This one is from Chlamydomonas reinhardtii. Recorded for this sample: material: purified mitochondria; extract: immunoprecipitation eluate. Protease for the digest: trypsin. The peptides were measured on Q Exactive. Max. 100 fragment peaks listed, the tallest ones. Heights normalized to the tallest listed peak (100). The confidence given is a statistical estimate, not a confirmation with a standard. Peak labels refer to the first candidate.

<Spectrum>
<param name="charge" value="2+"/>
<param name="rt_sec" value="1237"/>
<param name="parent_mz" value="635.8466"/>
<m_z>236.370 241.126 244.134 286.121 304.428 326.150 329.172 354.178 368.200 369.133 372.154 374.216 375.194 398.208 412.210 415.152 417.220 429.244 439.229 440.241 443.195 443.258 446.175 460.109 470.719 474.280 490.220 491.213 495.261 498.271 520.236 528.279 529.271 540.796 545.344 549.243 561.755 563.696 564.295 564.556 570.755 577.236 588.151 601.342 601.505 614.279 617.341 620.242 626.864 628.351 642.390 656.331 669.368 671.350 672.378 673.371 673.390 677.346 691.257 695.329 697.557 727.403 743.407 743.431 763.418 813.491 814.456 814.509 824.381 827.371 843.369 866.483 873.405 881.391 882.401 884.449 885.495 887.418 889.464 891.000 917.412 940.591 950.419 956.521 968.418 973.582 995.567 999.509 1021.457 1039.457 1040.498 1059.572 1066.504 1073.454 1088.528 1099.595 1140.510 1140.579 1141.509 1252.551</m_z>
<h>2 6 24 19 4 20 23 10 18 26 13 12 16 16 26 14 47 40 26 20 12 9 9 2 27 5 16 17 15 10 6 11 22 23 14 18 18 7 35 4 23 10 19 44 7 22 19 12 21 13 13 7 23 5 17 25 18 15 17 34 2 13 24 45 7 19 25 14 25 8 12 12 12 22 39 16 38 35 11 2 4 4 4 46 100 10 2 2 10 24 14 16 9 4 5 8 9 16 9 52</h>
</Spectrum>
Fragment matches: y(4) = 374.216, y(7) +GAV = 601.342, y(8) +A = 672.378, y(9) +A = 743.407, y(10) +A = 814.456, y(11) +A = 885.495, y(12) +A = 956.521, b(3) +TAA = 244.134, b(7) = 528.279, b(5)-H2O = 368.200, b(6)-H2O = 439.229
Peptide: TAAAAAAAAGAVAAGR (very high, 99%)
Formula: C52H91N19O18
Monoisotopic mass: 1269.6789 Da
Precursor error: -0.2 ppm
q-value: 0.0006
Source protein: Coenzyme Q-binding protein COQ10 START domain-containing protein (CHLRE_07g345700v5, A0A2K3DKX4)
Position in protein: 374-389